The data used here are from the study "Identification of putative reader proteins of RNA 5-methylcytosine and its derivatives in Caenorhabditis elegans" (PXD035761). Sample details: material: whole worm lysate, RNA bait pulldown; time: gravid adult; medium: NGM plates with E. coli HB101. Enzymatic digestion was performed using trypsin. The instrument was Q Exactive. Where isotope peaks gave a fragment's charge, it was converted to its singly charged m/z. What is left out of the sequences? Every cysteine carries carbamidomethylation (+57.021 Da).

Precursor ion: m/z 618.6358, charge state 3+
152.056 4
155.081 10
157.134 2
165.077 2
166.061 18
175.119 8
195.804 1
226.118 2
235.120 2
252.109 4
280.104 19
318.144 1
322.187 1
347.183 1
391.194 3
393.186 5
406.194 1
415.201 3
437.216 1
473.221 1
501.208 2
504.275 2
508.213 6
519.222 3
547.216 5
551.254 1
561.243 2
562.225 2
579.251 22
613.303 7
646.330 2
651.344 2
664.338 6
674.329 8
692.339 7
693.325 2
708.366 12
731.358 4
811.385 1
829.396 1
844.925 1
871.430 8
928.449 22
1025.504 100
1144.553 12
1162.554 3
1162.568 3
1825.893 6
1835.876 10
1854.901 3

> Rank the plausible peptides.
[Formyl]-HNIDAIHPGYGFLSER (confidence 0.90)

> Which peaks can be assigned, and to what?
155.081 is internal-PG | 166.061 is b1+ | 175.119 is y1+ | 235.120 is internal-HP | 252.109 is a2+ | 280.104 is b2+ | 318.144 is internal-PGY | 322.187 is internal-AIH | 391.194 is y3+ | 393.186 is b3+ | 406.194 is b7-H2O++ | 415.201 is b7++ | 437.216 is internal-DAIH | 504.275 is y4+ | 508.213 is b4+ | 551.254 is a5+ | 561.243 is b5-H2O+ | 562.225 is b5-NH3+ | 579.251 is b5+ | 651.344 is y5+ | 664.338 is a6+ | 674.329 is b6-H2O+ | 692.339 is b6+ | 708.366 is y6+ | 731.358 is y13++ | 811.385 is b7-H2O+ | 829.396 is b7+ | 844.925 is y15++ | 871.430 is y7+ | 928.449 is y8+ | 1025.504 is y9+ | 1144.553 is y10-H2O+ | 1162.568 is y10+

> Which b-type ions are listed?
b1, b2, b3, b4, b5, b6 and b7.

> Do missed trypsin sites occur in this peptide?
Missed sites: 0.

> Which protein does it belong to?
Pyruvate carboxylase 1 (pyc-1, O17732), residues 104 to 119.

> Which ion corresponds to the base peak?
The peak at m/z 1025.504 belongs to y9+, i.e. the last 9 residues (PGYGFLSER), charge 1+.